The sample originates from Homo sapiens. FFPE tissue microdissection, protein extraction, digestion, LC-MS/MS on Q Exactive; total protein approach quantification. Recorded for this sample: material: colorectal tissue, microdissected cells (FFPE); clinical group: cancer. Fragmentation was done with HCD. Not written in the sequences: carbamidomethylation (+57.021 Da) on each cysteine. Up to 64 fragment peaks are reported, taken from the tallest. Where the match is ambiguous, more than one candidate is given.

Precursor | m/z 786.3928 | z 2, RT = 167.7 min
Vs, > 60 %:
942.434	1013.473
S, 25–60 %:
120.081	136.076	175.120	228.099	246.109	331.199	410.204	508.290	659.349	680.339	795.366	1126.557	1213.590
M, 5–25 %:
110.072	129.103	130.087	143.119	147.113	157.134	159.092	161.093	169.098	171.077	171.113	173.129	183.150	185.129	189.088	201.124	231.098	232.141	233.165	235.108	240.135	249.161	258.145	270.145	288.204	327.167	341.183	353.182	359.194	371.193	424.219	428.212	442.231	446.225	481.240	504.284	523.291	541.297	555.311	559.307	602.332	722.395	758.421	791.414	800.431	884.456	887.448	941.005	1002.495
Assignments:
- Imm-F, 120.081
- int. GL-28, 143.119
- int. LA-28, 157.134
- a2, 161.093
- b2-18, 171.077
- int. GL, 171.113
- int. LS-28, 173.129
- y1, 175.120
- int. LA, 185.129
- b2, 189.088
- int. LS, 201.124
- b3-18, 228.099
- int. SF, 235.108
- int. SGL-18, 240.135
- b3, 246.109
- int. SGL, 258.145
- a4, 331.199
- b4-18, 341.183
- b4, 359.194
- b5-18, 428.212
- b5, 446.225
- y4, 508.290
- b6-18, 541.297
- b6, 559.307
- y6, 680.339
- y7, 795.366
- y8, 942.434
- y9, 1013.473
- y10, 1126.557
- y11, 1213.590
Proposed sequence: TSGLSLAFDGDSFVR
P(correct): 99%
Chemical formula: C69H106N18O24 | Error: +5.3 ppm | Intensity explained: 66% | From protein: IgGFc-binding protein (FCGBP, Q9Y6R7) | Protein's organism: Homo sapiens | Measured neutral mass: 1570.771 Da | Order not shown by the fragments: T1-S2, G10-D11, S12-V14